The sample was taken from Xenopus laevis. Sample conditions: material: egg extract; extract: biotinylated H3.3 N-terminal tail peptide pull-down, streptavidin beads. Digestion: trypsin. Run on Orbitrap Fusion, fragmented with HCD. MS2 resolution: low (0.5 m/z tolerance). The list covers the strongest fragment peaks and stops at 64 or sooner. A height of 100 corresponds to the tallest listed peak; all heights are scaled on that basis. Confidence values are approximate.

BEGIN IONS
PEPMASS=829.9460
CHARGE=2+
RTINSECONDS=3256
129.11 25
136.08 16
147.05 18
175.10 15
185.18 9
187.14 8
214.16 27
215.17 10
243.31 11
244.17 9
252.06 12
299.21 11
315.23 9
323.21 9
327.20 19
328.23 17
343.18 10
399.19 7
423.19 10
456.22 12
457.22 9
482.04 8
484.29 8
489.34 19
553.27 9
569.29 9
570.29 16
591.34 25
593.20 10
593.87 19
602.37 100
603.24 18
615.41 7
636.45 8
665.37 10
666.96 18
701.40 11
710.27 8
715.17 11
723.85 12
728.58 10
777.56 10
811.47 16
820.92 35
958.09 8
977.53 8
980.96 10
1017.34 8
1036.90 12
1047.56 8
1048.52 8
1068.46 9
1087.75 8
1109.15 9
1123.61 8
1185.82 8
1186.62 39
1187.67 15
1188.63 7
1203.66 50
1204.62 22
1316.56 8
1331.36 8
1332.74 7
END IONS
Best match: GGVLEPEGTVEIRFR
Match confidence: 99%
Molecular formula: C73H119N21O23; Theoretical neutral mass: 1657.8788 Da; Precursor error: -0.8 ppm; Explained intensity: 48%; Bond coverage: 7 of 14; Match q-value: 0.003; Organism: Xenopus laevis; Measured neutral mass: 1657.877 Da; Order taken from the database: G1-V3, G8-E11, I12-F14
Peak assignments:
175.10,y1
214.16,b3
299.21,a4
327.20,b4
456.22,b5
489.34,y8²⁺
553.27,b6
591.34,y4
602.37,y10²⁺
666.96,y11²⁺
820.92,p-H2O²⁺
977.53,y8
1068.46,b11
1185.82,y10-H2O
1186.62,y10-NH3
1187.67,y10-NH3 isotope
1203.66,y10
1204.62,y10 isotope
1332.74,y11